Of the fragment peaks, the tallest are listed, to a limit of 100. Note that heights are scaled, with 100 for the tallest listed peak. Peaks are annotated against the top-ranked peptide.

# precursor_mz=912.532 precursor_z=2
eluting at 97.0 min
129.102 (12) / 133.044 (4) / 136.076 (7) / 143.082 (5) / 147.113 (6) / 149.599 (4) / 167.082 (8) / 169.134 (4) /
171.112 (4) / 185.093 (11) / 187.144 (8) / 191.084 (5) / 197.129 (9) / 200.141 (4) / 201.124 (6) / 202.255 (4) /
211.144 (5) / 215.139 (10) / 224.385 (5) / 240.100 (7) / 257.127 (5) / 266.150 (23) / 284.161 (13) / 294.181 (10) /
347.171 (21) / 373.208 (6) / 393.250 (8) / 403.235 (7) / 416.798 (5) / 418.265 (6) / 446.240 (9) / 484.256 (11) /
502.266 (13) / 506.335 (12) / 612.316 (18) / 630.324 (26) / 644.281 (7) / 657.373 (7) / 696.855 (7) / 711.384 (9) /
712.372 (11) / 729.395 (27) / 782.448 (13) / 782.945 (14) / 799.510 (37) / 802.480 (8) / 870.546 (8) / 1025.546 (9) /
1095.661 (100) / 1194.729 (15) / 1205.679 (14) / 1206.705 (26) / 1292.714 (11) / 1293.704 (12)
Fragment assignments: 147.113 -> y1, 294.181 -> y2, 393.250 -> y3, 506.335 -> y4, 799.510 -> y7, 870.546 -> y8, 1095.661 -> y10, 1194.729 -> y11, 185.093 -> b2, 284.161 -> b3, 502.266 -> b5, 630.324 -> b6, 729.395 -> b7, 1025.546 -> b10, 129.102 -> y1-H2O, 167.082 -> b2-H2O, 266.150 -> b3-H2O, 484.256 -> b5-H2O, 612.316 -> b6-H2O, 711.384 -> b7-H2O, 712.372 -> b7-NH3, 169.134 -> int VP-CO, 197.129 -> int VP, 347.171 -> int FAQ, 446.240 -> int VFAQ
Putative peptide: PSVFAQVPQAPPVLVFK - high
Mods: none
Elemental formula: C89H138N20O21
Calculated monoisotopic mass: 1823.0345 Da
Share of listed intensity explained: 65%
Bonds covered: 11 of 16
Species: Mus musculus
Neutral mass: 1823.049 Da
Peptide ends: one end was not made by the enzyme
Stretches of unproven order: P1-S2, F4-A5, P8-Q9, P11-V13

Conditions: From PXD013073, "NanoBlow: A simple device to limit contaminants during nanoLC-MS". This sample is of Mus musculus origin. Experimental condition: material: brain tryptic digest; dose: 100 ng peptide injected. Protein cleavage by trypsin. Which instrument and fragmentation? Q Exactive and HCD.